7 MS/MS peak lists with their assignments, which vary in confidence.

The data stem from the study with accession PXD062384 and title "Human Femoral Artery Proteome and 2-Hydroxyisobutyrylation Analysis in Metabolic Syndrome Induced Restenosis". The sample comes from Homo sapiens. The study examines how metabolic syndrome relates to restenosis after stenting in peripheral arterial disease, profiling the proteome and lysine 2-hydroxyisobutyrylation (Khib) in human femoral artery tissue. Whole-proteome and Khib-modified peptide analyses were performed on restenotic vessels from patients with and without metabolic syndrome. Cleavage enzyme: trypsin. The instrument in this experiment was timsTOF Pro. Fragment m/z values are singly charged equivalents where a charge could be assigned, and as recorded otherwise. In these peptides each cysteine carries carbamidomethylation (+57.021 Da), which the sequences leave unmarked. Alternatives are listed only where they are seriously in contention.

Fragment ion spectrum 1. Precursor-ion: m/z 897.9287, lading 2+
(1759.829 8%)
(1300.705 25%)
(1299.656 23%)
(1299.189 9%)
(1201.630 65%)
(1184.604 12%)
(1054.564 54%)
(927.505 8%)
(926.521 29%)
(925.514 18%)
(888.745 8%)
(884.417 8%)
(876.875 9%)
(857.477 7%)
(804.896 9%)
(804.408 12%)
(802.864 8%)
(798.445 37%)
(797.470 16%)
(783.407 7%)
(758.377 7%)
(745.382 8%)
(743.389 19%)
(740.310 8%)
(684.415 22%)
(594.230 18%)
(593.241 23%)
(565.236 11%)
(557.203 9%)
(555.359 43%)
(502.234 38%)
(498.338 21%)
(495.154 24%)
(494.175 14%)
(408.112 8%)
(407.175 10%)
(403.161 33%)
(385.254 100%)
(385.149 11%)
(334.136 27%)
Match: DAFCVFEQNQGLPLR as its M+1 isotope (good, 90%)
Peak annotations: [(385.25, "y3"), (1201.63, "y10"), (1054.56, "y9"), (555.36, "y5"), (926.52, "y8 M+1"), (334.14, "b3"), (1300.71, "y11"), (593.24, "b5"), (498.34, "y4"), (925.51, "y8"), (797.47, "y7"), (494.18, "b4"), (1184.60, "y10-NH3"), (804.41, "y13^2+"), (407.18, "int(FCV)"), (740.31, "b6")]

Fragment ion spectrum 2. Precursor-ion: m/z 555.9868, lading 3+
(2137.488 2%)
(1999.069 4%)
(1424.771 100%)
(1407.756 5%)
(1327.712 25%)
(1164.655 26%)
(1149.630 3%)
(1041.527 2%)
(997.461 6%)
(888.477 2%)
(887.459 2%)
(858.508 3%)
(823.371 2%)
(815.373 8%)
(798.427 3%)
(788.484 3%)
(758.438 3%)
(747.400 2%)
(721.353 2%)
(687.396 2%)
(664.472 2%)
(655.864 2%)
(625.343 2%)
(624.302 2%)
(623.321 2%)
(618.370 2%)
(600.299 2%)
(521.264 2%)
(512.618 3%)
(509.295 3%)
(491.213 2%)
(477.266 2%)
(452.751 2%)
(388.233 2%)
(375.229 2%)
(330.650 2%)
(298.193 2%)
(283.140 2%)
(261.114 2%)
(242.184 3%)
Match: LKPYFLEAYRPIR (firm, 99%)
Peak annotations: [(1424.77, "y11"), (1164.66, "y9"), (1327.71, "y10"), (1407.76, "y11-NH3"), (509.30, "y8^2+"), (758.44, "y6-NH3"), (242.18, "b2"), (452.75, "y7^2+"), (687.40, "y5-NH3"), (721.35, "int(PYFLEA)"), (388.23, "y6^2+"), (887.46, "y7-NH3")]

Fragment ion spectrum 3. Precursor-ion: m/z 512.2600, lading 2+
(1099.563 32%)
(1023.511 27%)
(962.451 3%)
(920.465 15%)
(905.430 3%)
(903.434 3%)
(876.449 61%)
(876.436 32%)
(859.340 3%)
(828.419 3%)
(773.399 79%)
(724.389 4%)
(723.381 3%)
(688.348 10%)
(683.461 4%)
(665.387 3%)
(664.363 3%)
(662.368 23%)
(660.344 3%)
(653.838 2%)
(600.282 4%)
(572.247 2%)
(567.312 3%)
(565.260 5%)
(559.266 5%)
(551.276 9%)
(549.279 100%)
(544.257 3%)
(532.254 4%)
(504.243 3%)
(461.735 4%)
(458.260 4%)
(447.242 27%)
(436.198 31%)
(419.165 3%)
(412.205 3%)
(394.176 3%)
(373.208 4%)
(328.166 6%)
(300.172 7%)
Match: FMT[Dehydrated]ILCTR (good, 90%)
Peak annotations: [(549.28, "y4"), (876.45, "y7"), (436.20, "y3"), (1023.51, "precursor"), (662.37, "y5"), (532.25, "y4-NH3"), (373.21, "y6^2+"), (419.17, "y3-NH3")]

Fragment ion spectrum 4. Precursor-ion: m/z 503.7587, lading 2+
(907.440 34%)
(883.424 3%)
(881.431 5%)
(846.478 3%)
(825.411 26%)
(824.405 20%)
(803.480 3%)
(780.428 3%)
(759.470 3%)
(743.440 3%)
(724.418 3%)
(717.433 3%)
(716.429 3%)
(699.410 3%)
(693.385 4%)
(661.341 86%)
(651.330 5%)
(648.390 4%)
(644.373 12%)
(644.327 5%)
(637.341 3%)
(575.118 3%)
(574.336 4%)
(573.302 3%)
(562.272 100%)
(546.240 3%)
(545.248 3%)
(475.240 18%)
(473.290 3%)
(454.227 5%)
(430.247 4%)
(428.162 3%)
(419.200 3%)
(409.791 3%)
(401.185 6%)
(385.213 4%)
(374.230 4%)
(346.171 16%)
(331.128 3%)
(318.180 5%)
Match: [Delta:H(2)C(2)]-VGYVSGWGR (fair, 75%)
Peak annotations: [(562.27, "y5"), (661.34, "y6"), (824.41, "y7"), (475.24, "y4"), (346.17, "b3"), (881.43, "y8"), (318.18, "a3"), (545.25, "y5-NH3")]

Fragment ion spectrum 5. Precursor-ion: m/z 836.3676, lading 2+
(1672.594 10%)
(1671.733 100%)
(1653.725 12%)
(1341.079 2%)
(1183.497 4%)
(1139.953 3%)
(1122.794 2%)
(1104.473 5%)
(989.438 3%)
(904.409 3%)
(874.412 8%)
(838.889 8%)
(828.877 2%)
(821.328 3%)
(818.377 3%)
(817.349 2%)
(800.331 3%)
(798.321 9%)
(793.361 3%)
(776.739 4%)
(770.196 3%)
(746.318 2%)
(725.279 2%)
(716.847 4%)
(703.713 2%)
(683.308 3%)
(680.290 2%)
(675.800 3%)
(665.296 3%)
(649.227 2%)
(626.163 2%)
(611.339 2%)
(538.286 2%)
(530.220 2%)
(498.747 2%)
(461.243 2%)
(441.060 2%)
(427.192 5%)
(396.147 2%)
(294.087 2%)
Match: HSQ[Deamidated]TIDDPQCPSGTK (tentative, 55%)
Peak annotations: [(1671.73, "precursor"), (798.32, "b7"), (874.41, "y8"), (1104.47, "y10"), (683.31, "b6"), (665.30, "b6-H2O"), (989.44, "y9")]

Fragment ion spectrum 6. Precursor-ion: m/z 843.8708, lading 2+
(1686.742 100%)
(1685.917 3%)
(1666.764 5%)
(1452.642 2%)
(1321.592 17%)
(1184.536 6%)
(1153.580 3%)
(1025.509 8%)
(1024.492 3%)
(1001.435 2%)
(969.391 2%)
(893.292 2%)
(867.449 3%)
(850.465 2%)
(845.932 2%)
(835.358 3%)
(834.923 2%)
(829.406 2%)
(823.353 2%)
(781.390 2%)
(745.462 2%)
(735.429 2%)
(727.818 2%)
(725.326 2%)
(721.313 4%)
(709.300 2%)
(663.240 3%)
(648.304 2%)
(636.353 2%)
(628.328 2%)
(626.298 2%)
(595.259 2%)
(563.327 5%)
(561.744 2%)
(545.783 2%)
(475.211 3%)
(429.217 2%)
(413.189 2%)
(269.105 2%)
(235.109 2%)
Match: SFMHCGTTSDQFLR (good, 85%)
Peak annotations: [(1686.74, "precursor"), (1321.59, "y11"), (1184.54, "y10"), (563.33, "y4"), (835.36, "precursor-NH3^2+"), (663.24, "b5"), (1024.49, "y9"), (1452.64, "y12"), (235.11, "b2")]

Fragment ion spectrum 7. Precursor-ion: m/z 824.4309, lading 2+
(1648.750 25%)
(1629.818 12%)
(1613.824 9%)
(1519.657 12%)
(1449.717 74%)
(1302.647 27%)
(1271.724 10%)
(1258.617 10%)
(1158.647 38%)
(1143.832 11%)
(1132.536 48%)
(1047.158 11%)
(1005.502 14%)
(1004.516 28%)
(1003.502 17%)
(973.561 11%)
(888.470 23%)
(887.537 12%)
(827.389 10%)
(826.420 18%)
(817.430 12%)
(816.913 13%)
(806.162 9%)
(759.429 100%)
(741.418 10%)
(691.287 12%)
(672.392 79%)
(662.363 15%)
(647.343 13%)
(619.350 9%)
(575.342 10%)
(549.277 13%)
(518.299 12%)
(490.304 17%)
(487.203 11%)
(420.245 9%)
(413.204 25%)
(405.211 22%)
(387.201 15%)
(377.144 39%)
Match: NDFIGQSTIPLN[Deamidated]SLK (fair, 75%)
Peak annotations: [(672.39, "y6"), (377.14, "b3"), (1158.65, "y11"), (413.20, "int(PLN[Deamidated]S)"), (973.56, "y9"), (1271.72, "y12"), (575.34, "y5")]